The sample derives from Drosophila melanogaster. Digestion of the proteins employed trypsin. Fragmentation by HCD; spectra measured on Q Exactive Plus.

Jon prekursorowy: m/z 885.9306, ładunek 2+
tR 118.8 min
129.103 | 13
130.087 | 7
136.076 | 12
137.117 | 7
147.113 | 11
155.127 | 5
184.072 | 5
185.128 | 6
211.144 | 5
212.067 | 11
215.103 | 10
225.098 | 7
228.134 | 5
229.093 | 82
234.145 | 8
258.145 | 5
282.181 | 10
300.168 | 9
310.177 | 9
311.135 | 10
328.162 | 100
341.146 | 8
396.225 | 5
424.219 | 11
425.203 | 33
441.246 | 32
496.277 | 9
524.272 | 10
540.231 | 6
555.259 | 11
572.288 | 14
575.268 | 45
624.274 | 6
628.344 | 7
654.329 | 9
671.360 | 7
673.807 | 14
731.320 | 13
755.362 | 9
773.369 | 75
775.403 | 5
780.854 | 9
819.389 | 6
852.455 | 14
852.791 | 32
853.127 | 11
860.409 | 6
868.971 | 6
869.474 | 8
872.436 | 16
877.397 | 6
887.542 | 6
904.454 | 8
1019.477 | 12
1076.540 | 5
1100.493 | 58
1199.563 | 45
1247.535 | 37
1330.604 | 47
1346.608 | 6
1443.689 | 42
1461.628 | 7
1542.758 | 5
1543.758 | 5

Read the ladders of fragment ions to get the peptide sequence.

Converting the precursor at m/z 885.9306 (2+) to neutral mass gives 1769.847 Da.

y ions: C-terminus first, starting mass water plus a proton (19.018):
y1 147.113: +128.095 = K
y2 234.145: +87.032 = S
y? 575.268: +341.123 = a gap, perhaps C(+125.05) + L/I
y? 773.369: +198.101 = a gap, perhaps P + T
y? 872.436: +99.067 = V
y? 1100.493: +228.057 = C(+125.05)
y? 1199.563: +99.070 = V
y? 1330.604: +131.041 = M
y? 1443.689: +113.085 = L/I
y? 1542.758: +99.069 = V
What is left from the last y ion to MH+: 228.10 = a gap, perhaps D + L/I, or E + V, or M + P, or N + N

b series, read from the N-terminus, starting from a proton (1.007):
b2 229.093: +228.086 = a gap, perhaps M + P, or N + N
b3 328.162: +99.069 = V
b4 441.246: +113.084 = L/I
b5 572.288: +131.042 = M
b6 671.360: +99.072 = V

The steps fix (228.086 Da)VLMVC[Nethylmaleimide]V(198.101 Da)(341.123 Da)SK, where a mass stands for residues that they leave open. Each L may be isoleucine.

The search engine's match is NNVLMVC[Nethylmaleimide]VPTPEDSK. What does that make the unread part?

Gap 228.086 -> NN (228.086)
Gap 198.101 -> PT (198.100)
Gap 341.123 -> PED (341.122)
Peptide mass: 1769.833 Da (calculated).

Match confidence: high
Fragment assignments: 328.162 [b3] | 229.093 [b2] | 773.369 [y7] | 1100.493 [y9] | 1330.604 [y11] | 1199.563 [y10] | 575.268 [y5] | 1443.689 [y12] | 425.203 [int. PTPE] | 441.246 [b4] | 872.436 [y8] | 572.288 [b5] | 129.103 [y1-18] | 212.067 [b2-17] | 555.259 [b5-17] | 424.219 [b4-17] | 147.113 [y1] | 311.135 [b3-17] | 755.362 [y7-18] | 654.329 [b6-17] | 300.168 [a3] | 234.145 [y2] | 671.360 [b6] | 130.087 [y1-17] | 540.231 [int. PTPED] | 1543.758 [y13 M+1] | 1542.758 [y13]